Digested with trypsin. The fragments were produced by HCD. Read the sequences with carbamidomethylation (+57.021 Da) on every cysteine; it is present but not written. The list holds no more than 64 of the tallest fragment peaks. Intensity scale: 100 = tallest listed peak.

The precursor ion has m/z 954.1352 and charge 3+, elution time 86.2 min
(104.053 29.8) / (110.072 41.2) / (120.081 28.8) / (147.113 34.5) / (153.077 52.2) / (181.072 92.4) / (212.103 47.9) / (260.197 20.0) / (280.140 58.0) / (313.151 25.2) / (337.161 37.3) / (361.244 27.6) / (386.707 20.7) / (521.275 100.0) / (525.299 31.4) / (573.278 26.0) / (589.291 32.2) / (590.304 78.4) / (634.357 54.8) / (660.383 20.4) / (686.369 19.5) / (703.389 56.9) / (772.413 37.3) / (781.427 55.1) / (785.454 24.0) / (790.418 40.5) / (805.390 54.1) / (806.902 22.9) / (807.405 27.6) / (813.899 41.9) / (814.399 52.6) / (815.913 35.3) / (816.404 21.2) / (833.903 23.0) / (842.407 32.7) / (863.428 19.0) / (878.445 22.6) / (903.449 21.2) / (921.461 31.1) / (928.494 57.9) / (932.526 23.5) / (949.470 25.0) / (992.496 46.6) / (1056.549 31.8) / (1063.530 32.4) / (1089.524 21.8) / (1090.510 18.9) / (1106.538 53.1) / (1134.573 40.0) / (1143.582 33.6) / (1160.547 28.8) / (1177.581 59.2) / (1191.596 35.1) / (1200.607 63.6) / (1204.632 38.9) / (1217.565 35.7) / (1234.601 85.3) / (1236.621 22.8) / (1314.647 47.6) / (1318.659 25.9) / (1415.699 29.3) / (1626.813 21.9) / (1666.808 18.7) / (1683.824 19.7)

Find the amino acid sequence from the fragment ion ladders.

The precursor ion (m/z 954.1352, charge 3+) has a neutral mass of 2859.384 Da.

y series from the C-terminal end, starting value H2O + H+ (19.018):
y1 147.113: +128.095 = K
y2 260.197: +113.084 = L/I
y3 361.244: +101.047 = T
y4 521.275: +160.031 = C(+57.02)
y5 634.357: +113.082 = L/I
y6 781.427: +147.070 = F
y7 928.494: +147.067 = F
y8 1056.549: +128.055 = Q
y9 1143.582: +87.033 = S
y10 1200.607: +57.025 = G
y11 1314.647: +114.040 = N
y12 1415.699: +101.052 = T
y? 1683.824: +268.125 = an open gap
From the final y ion to the whole peptide (MH+): 1176.57 = an open gap

b ions read from the N-terminal end; the starting point is a proton (1.007):
b1 181.072: +180.065 = H with the terminal +43.01
b2 280.140: +99.068 = V
b3 337.161: +57.021 = G
b? 590.304: +253.143 = possibly P + R (order not shown)
b? 703.389: +113.085 = L/I
b? 790.418: +87.029 = S
b? 921.461: +131.043 = M
b? 992.496: +71.035 = A
b? 1106.538: +114.042 = N
b? 1177.581: +71.043 = A
b? 1234.601: +57.020 = G

b 1234.601 plus y 1415.699 differs from the neutral mass plus two protons by 211.10 = possibly N + P (order not shown)

Partial sequence: (+43.01)-HVG[gap 253.143]LSMANAG[gap 211.10]TNGSQFFLCTLK. L = Leu or Ile.

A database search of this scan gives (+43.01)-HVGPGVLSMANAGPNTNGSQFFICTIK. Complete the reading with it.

PGV accounts for the 253.143 gap (calc. 253.143).
PN accounts for the 211.10 gap (calc. 211.096).
Peptide mass: 2859.380 Da (calculated).

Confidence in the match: confident, 99%
Fragment annotation:
- M immonium, 104.053
- H immonium, 110.072
- F immonium, 120.081
- y1, 147.113
- a1, 153.077
- b1, 181.072
- int PN, 212.103
- y2, 260.197
- b2, 280.140
- int PNT, 313.151
- b3, 337.161
- y3, 361.244
- b8-H2O(2+), 386.707
- y4, 521.275
- b12(2+), 589.291
- b6, 590.304
- y5, 634.357
- b7, 703.389
- b8-H2O, 772.413
- y6, 781.427
- b8, 790.418
- y14-NH3(2+), 805.390
- y14(2+), 813.899
- y14(2+) isotope, 814.399
- y15-NH3(2+), 833.903
- y15(2+), 842.407
- b9-H2O, 903.449
- b9, 921.461
- y7, 928.494
- b10, 992.496
- y8, 1056.549
- b11, 1106.538
- y9, 1143.582
- b12-NH3, 1160.547
- b12, 1177.581
- y10, 1200.607
- b13-NH3, 1217.565
- b13, 1234.601
- y11, 1314.647
- y12, 1415.699
- y15, 1683.824